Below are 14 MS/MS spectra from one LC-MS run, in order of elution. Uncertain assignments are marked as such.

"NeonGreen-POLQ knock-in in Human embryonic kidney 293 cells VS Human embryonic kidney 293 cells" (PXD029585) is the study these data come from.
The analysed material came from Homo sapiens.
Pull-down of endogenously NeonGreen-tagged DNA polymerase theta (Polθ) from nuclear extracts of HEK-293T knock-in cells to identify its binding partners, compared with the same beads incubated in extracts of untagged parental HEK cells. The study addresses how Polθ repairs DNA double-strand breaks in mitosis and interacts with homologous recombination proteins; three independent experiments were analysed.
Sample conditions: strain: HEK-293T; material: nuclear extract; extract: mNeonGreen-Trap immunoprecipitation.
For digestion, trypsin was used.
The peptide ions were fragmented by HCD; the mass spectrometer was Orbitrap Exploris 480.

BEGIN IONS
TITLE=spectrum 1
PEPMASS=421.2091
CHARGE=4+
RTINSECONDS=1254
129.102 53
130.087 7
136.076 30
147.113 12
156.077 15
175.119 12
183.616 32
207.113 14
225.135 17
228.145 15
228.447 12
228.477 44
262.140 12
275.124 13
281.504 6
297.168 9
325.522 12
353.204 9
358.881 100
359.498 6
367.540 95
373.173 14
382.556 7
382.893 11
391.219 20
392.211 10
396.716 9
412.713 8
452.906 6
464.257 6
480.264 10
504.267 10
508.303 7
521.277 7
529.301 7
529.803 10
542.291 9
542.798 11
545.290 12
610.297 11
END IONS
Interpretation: no reliable match

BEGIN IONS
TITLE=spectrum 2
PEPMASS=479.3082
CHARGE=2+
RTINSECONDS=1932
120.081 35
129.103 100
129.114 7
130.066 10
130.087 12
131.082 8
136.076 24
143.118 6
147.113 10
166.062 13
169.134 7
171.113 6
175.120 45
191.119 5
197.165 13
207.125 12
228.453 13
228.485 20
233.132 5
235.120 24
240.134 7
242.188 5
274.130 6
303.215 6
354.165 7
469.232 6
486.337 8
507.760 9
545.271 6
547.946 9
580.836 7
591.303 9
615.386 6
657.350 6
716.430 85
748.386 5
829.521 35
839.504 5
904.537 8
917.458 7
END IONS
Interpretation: KITEVLVR
Confidence in the match: high, 90%
Next best: none found
Mods: none
Ions assigned:
imm(R) 129.114
y1 175.120
b2 242.188
y4 486.337
y5 615.386
y6 716.430
y7 829.521

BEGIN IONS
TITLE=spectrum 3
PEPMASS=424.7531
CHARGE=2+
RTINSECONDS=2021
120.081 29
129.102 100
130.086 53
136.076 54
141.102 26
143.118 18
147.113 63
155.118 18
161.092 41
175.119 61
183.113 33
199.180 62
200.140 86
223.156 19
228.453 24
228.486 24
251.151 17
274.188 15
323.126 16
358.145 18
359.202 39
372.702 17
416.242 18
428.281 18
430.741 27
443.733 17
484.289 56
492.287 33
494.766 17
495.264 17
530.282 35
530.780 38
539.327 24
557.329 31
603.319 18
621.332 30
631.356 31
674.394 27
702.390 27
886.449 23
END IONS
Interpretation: LRVDFAK
Confidence in the match: very low, 35%
Next best: none found
Ions assigned:
imm(F) 120.081
y1-H2O 129.102
y1-NH3 130.086
y1 147.113
y2-H2O 200.140
y6-H2O++ 359.202
prec-NH3++ 416.242
b4 484.289
b5 631.356
a6 674.394
b6 702.390

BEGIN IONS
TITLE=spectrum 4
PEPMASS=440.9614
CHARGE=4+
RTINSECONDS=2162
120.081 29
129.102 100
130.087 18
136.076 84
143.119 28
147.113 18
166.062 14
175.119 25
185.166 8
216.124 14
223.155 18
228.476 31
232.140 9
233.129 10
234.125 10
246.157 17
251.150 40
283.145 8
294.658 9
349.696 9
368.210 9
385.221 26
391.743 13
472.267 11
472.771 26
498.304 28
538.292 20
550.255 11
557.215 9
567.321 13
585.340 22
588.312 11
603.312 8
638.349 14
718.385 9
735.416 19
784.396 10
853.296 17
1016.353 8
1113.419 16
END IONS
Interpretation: none found

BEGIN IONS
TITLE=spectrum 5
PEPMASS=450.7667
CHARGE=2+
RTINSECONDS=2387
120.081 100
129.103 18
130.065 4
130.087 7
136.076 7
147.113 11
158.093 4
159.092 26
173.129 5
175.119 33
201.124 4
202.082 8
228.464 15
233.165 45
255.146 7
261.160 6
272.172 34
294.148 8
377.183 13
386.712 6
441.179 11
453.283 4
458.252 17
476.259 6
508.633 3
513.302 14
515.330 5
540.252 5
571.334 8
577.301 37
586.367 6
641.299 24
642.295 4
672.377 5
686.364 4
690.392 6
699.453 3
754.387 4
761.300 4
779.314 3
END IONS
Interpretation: SNLAQVIR
Confidence in the match: moderate, 70%
Next best: none found
Ions assigned:
y1-NH3 158.093
y1 175.119
b2 202.082
y4 515.330
y5 586.367
y6 699.453

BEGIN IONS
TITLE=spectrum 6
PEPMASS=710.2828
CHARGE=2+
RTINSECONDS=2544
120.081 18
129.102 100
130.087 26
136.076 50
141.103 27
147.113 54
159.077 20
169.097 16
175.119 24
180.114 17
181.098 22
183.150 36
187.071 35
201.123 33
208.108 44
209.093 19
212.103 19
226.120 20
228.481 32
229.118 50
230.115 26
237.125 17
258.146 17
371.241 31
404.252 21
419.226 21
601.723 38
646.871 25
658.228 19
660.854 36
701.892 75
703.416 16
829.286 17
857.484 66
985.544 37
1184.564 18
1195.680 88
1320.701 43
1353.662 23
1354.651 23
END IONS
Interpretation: no peptide assigned

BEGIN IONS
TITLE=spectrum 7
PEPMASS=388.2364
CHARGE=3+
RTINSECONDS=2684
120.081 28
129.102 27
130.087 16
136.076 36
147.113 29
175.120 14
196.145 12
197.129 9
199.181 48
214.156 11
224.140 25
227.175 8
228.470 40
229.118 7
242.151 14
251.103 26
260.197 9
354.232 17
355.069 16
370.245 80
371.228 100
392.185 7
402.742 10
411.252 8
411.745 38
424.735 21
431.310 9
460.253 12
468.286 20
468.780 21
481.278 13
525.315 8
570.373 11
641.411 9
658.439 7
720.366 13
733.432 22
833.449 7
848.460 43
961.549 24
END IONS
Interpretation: VLQDYRKLK
Confidence in the match: moderate, 80%
Next best: none found
Ions assigned:
y1-H2O 129.102
y1-NH3 130.087
imm(Y) 136.076
y1 147.113
y2 260.197
y5++ 354.232
y6-H2O++ 402.742
y6++ 411.745

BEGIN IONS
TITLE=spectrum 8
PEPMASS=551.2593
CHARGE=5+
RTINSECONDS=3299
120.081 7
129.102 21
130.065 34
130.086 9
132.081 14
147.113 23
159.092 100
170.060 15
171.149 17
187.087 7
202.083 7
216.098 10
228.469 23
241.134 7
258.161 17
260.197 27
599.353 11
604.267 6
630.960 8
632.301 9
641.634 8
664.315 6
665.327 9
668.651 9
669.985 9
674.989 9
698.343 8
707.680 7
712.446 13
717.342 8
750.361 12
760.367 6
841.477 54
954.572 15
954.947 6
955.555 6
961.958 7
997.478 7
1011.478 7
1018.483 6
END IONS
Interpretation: none found

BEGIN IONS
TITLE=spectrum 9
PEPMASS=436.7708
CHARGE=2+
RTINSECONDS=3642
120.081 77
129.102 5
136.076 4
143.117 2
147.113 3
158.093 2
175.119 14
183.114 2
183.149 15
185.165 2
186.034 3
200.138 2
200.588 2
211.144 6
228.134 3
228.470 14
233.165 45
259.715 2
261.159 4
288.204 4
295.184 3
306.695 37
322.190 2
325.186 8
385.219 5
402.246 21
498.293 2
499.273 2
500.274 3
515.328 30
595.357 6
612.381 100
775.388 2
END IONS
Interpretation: FLPLNIR
Confidence in the match: high, 90%
Next best: none found
Mods: none
Ions assigned:
imm(F) 120.081
y1-NH3 158.093
y1 175.119
int(LP-CO) 183.149
int(LN-CO) 200.138
int(LP) 211.144
int(LN) 228.134
a2 233.165
b2 261.159
y2 288.204
y5++ 306.695
int(PLN) 325.186
y3-NH3 385.219
y3 402.246
y4 515.328
y5-NH3 595.357
y5 612.381

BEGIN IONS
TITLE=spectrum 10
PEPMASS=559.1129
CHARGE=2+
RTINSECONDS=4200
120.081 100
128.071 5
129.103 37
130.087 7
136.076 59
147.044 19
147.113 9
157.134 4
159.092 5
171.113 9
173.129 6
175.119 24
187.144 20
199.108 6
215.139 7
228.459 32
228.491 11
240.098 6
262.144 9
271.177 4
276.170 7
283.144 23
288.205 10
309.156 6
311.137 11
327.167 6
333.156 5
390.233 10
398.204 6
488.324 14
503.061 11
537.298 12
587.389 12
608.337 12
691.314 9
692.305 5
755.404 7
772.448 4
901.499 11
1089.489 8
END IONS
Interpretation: no peptide assigned

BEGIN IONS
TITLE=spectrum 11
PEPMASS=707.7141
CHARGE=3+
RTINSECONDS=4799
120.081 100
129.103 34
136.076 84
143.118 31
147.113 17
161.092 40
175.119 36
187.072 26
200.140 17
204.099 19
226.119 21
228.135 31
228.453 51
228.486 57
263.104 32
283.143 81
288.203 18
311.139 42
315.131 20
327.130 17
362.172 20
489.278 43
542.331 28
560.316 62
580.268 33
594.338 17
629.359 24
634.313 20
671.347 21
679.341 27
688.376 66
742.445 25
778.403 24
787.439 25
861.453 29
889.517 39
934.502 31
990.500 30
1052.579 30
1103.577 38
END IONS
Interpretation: unidentified

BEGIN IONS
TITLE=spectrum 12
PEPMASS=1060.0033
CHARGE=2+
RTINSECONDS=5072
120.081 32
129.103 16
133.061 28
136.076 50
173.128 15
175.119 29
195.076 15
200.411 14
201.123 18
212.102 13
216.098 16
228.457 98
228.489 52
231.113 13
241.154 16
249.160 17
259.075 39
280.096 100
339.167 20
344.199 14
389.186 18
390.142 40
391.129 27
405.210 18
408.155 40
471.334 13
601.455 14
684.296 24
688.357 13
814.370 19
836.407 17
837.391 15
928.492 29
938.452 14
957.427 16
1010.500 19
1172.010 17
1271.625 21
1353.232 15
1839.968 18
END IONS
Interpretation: no confident match

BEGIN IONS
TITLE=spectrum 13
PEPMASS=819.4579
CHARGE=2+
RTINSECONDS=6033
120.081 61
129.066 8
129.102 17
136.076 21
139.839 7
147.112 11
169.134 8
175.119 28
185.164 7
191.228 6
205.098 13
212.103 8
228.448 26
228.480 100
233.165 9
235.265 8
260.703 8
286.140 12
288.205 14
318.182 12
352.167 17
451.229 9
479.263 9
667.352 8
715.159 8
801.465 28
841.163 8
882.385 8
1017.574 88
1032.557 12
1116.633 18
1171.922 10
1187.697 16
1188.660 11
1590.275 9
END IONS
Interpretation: GFFVAVPVAVTFLDR
Confidence in the match: high, 90%
Next best: none found
Mods: none
Ions assigned:
imm(F) 120.081
y1 175.119
b2 205.098
int(FVA) 318.182
b3 352.167
b4 451.229
y9 1017.574
y10 1116.633
y11 1187.697

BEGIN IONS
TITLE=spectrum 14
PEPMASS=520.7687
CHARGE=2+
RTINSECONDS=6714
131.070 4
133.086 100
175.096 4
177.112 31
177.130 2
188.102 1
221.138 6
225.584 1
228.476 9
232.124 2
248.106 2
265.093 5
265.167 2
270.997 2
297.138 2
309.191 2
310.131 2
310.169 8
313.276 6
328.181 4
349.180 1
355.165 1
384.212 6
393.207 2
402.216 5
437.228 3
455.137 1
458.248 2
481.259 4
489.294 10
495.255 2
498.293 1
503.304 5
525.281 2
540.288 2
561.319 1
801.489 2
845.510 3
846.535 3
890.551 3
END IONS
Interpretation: none found